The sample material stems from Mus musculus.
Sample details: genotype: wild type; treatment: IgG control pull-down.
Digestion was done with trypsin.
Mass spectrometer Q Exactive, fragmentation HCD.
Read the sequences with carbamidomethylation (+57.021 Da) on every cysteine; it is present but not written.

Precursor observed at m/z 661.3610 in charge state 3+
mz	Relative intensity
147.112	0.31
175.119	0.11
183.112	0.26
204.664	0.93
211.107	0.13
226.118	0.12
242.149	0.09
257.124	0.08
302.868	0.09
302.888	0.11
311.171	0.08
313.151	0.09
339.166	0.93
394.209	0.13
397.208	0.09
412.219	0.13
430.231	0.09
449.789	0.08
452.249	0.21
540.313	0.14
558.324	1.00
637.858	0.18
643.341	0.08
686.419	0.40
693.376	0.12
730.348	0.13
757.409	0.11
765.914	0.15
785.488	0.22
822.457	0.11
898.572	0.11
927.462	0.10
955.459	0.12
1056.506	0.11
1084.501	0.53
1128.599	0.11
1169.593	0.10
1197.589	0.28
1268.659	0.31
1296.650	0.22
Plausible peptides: not identified